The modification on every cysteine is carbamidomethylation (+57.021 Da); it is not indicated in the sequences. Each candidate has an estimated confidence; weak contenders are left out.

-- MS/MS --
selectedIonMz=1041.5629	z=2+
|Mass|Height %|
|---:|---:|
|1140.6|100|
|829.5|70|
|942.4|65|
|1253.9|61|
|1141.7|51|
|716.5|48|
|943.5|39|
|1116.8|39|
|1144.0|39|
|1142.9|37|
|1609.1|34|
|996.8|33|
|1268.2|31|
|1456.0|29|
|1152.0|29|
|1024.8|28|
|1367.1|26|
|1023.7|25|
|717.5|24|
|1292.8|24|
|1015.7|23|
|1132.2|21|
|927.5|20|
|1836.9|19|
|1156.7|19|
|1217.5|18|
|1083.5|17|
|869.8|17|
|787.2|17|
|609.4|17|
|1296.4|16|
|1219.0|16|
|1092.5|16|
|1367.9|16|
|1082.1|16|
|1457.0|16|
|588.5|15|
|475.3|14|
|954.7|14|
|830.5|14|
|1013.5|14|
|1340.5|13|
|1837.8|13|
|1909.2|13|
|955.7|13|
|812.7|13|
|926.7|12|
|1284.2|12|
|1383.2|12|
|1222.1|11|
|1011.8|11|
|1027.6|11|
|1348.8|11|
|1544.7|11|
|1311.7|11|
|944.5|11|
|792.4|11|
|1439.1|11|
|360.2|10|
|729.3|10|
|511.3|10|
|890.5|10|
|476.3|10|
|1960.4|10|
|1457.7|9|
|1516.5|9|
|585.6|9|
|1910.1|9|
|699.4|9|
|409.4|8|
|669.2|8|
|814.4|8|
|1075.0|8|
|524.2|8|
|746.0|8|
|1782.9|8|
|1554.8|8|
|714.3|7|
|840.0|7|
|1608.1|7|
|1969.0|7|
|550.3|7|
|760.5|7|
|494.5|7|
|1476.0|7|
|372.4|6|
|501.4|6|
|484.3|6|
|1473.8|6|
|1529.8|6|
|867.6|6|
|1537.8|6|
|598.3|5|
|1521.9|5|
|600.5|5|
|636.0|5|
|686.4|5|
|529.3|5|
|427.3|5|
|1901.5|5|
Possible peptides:
  (fo)-ILTATVDNANVLLQIDNAR [fair]
  ILT(fo)ATVDNANVLLQIDNAR [speculative]
Too few site-determining ions to place the modification firmly.
Protein match: Keratin, type I cytoskeletal 14 (KRT14, P02533) | Species: Homo sapiens
Fragment assignments (top candidate): 360.2 is y3, 475.3 is y4, 588.5 is y5, 716.5 is y6, 829.5 is y7, 942.4 is y8, 1456.0 is y13, 1554.8 is y14, 427.3 is b4, 927.5 is b9, 1140.6 is b11, 1253.9 is b12, 1608.1 is b15, 1836.9 is b17, 699.4 is y6-NH3, 1537.8 is y14-NH3, 409.4 is b4-H2O, 609.4 is b6-H2O, 1348.8 is b13-H2O, 714.3 is a7, 1023.7 is b10-H2O or y9-H2O, 717.5 is y6 iso1, 830.5 is y7 iso1, 943.5 is y8 iso1, 1141.7 is b11 iso1, 1457.0 is y13 iso1, 1837.8 is b17 iso1

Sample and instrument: In terms of species, the sample is from Arabidopsis thaliana. The proteins underwent trypsin digestion. MS instrument: LTQ Orbitrap Velos. Fragments were measured at unit resolution, so match them within 0.5 m/z.